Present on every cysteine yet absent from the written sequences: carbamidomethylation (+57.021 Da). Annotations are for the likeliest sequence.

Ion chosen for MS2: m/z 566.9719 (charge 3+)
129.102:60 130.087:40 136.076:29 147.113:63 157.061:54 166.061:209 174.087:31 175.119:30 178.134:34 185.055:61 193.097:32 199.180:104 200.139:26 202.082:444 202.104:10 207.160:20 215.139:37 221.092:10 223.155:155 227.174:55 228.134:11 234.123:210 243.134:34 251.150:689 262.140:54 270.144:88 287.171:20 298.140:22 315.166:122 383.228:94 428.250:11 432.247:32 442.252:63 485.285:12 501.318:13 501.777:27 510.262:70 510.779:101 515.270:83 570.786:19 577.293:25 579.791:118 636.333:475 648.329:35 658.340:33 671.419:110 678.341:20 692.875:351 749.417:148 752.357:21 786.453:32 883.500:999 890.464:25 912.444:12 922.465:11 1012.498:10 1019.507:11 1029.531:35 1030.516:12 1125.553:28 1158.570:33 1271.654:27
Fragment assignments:
- 129.102: y1-H2O
- 130.087: y1-NH3
- 147.113: y1
- 174.087: a2
- 185.055: b2-NH3
- 202.082: b2
- 262.140: y2
- 287.171: a3
- 298.140: b3-NH3
- 315.166: b3
- 428.250: b4
- 432.247: y4
- 515.270: y9^2+
- 570.786: y10-H2O^2+
- 579.791: y10^2+
- 636.333: y11^2+
- 658.340: y6
- 692.875: y12^2+
- 749.417: y13^2+
- 1012.498: y9-NH3
- 1029.531: y9
- 1158.570: y10
- 1271.654: y11
Top candidate: SNIILESQRPEGLDK (confident)
Chemical formula: C72H123N21O26
Calculated monoisotopic mass: 1697.8948 Da
Precursor mass error: -0.6 ppm
Share of listed intensity explained: 39%
Bonds covered: 9 of 14
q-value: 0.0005
Protein: Titin (PSYICH_LOCUS13344, A0A9P0D1M7)
Residues: 2299-2313
Species: Psylliodes chrysocephalus
Observed mass: 1697.894 Da
Residues whose order the peaks leave open: S1-N2, S7-R9, P10-E11, G12-L13

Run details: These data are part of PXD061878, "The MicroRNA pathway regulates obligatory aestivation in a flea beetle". Origin (species): Psylliodes chrysocephalus. Sample details: material: whole body, adult females (pool of 4). Proteins were cut into peptides with trypsin. The mass spectrometer used was Q Exactive, with HCD as the fragmentation method.